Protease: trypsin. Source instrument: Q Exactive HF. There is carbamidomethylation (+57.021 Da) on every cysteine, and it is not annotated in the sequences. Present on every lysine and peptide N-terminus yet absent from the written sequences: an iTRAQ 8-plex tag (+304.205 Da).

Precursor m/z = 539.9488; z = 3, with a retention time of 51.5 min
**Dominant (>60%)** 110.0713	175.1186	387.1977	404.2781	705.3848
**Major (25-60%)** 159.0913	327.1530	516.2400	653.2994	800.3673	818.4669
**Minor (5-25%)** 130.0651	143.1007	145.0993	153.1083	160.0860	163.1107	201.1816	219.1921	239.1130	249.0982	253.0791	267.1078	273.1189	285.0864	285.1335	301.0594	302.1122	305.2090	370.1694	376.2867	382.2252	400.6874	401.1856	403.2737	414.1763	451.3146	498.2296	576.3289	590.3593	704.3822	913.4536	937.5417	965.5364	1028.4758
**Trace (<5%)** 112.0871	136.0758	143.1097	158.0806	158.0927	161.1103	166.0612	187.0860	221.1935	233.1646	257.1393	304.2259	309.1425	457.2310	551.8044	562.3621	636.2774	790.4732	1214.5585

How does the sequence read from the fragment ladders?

The precursor sits at m/z 539.9488 with charge 3+, so the neutral mass is 1616.825 Da.

With water plus a proton (19.018) as the starting point, the y ladder from the C-terminus reads:
y1 175.1186: +156.1008 = R
y3 387.1977: +212.0791 = a gap, perhaps D + P
y4 516.2400: +129.0423 = E
y5 653.2994: +137.0594 = H
y6 800.3673: +147.0679 = F
y7 913.4536: +113.0863 = L/I
y8 1028.4758: +115.0222 = D
y9 1214.5585: +186.0827 = W
What remains between the final y ion and the whole peptide (MH+)? 403.27 = V with the terminal +304.21

Starting from a proton (1.007), the b series reads from the N-terminus:
b1 404.2781: +403.2708 = V with the terminal +304.21
b2 590.3593: +186.0812 = W
b3 705.3848: +115.0255 = D
b4 818.4669: +113.0821 = L/I
b5 965.5364: +147.0695 = F

Putting the steps together: VWDLFHE{212.0791}R. This is not a full sequence. Read L as L or I.

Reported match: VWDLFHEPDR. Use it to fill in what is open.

PD weighs 212.080, for the gap of 212.0791.
Calculated mass 1616.825 Da; observed 1616.825 Da.

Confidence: secure, 99%
Identified fragments: imm. H = 110.0713 | imm. R-NH3 = 112.0871 | y1-NH3 = 158.0927 | imm. W = 159.0913 | y1 = 175.1186 | int HE-CO = 239.1130 | int HE-H2O = 249.0982 | int FH-CO = 257.1393 | int HE = 267.1078 | y2-NH3 = 273.1189 | int FH = 285.1335 | int WD = 302.1122 | y5²⁺ = 327.1530 | y3-NH3 = 370.1694 | a1 = 376.2867 | y3 = 387.1977 | y6²⁺ = 400.6874 | y6²⁺ isotope = 401.1856 | b1 = 404.2781 | int FHE = 414.1763 | y7²⁺ = 457.2310 | y4-H2O = 498.2296 | y4 = 516.2400 | b6²⁺ = 551.8044 | a2 = 562.3621 | b2 = 590.3593 | y5-NH3 = 636.2774 | y5 = 653.2994 | b3 = 705.3848 | a4 = 790.4732 | y6 = 800.3673 | b4 = 818.4669 | y7 = 913.4536 | a5 = 937.5417 | b5 = 965.5364 | y8 = 1028.4758 | y9 = 1214.5585